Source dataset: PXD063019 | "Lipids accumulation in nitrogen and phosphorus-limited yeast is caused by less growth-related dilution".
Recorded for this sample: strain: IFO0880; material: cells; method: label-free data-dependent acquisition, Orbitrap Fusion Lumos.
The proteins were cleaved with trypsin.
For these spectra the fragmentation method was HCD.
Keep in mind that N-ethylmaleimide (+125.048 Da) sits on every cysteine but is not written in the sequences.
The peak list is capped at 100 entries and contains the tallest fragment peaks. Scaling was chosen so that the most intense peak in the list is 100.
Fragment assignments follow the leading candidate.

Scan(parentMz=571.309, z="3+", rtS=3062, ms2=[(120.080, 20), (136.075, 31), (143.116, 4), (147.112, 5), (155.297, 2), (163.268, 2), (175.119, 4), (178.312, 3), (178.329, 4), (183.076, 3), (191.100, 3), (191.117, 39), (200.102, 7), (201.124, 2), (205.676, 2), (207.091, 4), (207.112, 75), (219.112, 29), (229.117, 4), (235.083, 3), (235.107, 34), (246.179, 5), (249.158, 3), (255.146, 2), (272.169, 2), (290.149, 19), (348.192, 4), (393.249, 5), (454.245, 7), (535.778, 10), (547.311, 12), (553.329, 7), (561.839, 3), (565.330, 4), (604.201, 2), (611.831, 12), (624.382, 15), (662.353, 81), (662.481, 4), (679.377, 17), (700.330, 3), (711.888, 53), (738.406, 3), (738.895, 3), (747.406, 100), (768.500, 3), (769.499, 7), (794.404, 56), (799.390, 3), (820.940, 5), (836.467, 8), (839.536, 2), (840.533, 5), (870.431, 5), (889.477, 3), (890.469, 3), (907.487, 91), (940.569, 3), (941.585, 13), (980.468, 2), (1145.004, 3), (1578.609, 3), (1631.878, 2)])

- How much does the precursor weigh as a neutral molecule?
  The expression (m/z − 1.00728) × 3 evaluates to 1710.905 Da.

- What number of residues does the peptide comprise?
  A total of 16 residues.

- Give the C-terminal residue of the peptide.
  Arginine, i.e. R.

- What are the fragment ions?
  y1 = 175.119; y2 = 272.169; y6 = 624.382; y8 = 836.467; y10++ = 547.311; y11++ = 611.831; y12++ = 662.353; y13++ = 711.888; y14++ = 747.406; y15++ = 820.940; b2 = 219.112; b3 = 290.149; y2-NH3 = 255.146; y14-H2O++ = 738.406; y14-NH3++ = 738.895; a2 = 191.117; int(VT) = 201.124; imm F = 120.080

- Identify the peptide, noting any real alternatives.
  1. AFAVTETRPDAPALPR, probability 0.99

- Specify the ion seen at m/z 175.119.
  The signal at m/z 175.119 is annotated y1: the last residue (R), charge 1+.

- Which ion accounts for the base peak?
  Peak m/z 747.406 -> y14++: the last 14 residues (AVTETRPDAPALPR), charge 2+.

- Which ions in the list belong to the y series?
  y1, y2, y6, y8, y10, y11, y12, y13, y14 and y15.

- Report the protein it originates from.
  BY PROTMAP: gi|472588555|gb|EMS26027.1| NADH dehydrogenase (Ubiquinone) 1 beta subcomplex 8 [Rhodosporidium toruloides NP11] gi|647396344|emb|CDR38440.1| RHTO0S03e09538g1_1 [Rhodosporidium toruloides] (FGENESH: predicted gene_1.478, A0A0K3C7I1, Rhodotorula toruloides), residues 119 to 134.